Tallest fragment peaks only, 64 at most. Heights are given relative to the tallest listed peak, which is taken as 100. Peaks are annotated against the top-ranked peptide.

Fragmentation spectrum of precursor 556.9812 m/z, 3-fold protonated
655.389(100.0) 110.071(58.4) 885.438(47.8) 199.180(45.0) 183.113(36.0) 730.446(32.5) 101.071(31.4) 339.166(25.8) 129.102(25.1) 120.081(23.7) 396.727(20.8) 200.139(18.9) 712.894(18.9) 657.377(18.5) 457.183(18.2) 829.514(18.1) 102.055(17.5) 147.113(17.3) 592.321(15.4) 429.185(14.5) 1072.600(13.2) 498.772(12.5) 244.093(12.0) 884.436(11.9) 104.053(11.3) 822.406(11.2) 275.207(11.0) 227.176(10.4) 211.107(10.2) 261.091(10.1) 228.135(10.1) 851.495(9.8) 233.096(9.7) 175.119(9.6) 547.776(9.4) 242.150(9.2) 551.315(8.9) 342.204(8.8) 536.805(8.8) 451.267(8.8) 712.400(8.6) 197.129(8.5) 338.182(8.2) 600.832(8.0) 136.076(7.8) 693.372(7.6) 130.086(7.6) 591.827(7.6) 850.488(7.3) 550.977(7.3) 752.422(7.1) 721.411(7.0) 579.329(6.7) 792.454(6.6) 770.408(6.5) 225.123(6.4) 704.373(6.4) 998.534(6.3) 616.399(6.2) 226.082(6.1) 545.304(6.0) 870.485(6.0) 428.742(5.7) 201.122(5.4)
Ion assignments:
ion	m/z
y1 +K	147.11
y2 +K	275.21
y5 +ELV	616.40
y6 +N	730.45
y7 +V	829.51
y9 +NE	1072.60
y9++	536.81
y10++ +Q	600.83
y11++ +L	657.38
y12++ +Q	721.41
b2 +QV	228.14
y1-H2O	129.10
y1-NH3	130.09
y10-H2O++	591.83
y10-NH3++	592.32
y12-H2O++	712.40
y12-NH3++	712.89
b2-NH3	211.11
b3-H2O	338.18
b3-NH3	339.17
b4-H2O	451.27
b5-H2O	579.33
b6-H2O	693.37
b7-H2O	822.41
a1	101.07
a2	200.14
prec-H2O+++	550.98
int. ELV	342.20
imm. E	102.06
prec-H2O+++ isotope	551.32
Hits:
* QVQLQNEVNELVKK | 0.99
PTMs: none; Calculated mass: 1667.9206 Da; Mass error: +0.7 ppm; Share of listed intensity explained: 41%; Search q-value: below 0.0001; Stretches of unproven order: Q1-V2, N6-E7, E10-V12

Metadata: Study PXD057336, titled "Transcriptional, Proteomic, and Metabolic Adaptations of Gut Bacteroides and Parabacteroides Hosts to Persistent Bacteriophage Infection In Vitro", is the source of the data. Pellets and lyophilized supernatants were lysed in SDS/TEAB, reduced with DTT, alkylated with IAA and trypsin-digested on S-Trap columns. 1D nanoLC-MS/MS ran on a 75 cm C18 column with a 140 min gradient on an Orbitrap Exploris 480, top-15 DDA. The protease used was trypsin. Instrument and fragmentation method: Orbitrap Exploris 480, HCD.